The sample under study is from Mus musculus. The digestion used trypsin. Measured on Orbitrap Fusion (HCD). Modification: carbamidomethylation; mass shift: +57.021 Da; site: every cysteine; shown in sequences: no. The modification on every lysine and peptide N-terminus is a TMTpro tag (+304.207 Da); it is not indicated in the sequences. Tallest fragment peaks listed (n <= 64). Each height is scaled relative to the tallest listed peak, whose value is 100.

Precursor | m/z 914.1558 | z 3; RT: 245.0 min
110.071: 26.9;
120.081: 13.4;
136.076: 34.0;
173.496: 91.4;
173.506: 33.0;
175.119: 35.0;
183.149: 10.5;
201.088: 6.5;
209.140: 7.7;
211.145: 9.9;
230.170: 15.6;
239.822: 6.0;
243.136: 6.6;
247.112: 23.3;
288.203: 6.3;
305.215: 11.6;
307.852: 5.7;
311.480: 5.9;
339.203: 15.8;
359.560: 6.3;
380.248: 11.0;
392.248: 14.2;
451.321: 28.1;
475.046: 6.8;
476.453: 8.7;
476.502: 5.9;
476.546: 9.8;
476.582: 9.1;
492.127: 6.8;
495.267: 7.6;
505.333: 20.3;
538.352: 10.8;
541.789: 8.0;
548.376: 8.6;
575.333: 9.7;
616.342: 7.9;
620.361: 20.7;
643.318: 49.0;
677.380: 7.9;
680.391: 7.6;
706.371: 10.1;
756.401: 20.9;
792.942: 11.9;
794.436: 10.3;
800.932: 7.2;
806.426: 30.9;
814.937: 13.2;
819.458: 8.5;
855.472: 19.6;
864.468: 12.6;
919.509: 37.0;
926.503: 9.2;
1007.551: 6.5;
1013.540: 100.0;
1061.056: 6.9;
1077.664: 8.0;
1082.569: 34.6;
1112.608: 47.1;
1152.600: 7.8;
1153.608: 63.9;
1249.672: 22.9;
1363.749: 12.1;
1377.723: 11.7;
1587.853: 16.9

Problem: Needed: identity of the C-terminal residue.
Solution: Arginine [R].

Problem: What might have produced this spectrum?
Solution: SIN(deam)GELYAPLQHVSAVLPGGAADR, high

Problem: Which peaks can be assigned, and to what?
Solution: 110.07 is imm(H), 136.08 is imm(Y), 175.12 is y1, 183.15 is int PL-CO, 211.15 is int PL, 243.14 is int EL, 305.22 is whole tag, 339.20 is int PLQ, 392.25 is b1, 505.33 is b2, 575.33 is int PLQHV, 620.36 is b3, 643.32 is y7, 677.38 is b4, 756.40 is y8, 794.44 is y16++, 806.43 is b5, 814.94 is b12++, 855.47 is y9, 864.47 is b13++, 919.51 is b6, 926.50 is y10, 1013.54 is y11, 1061.06 is y21++, 1082.57 is b7, 1112.61 is y12, 1153.61 is b8, 1249.67 is y13, 1363.75 is b10, 1377.72 is y14, 1587.85 is y16

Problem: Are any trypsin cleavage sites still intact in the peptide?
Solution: None.

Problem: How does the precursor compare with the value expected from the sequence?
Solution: m/z (calc) = 914.1578; error = -2.2 ppm.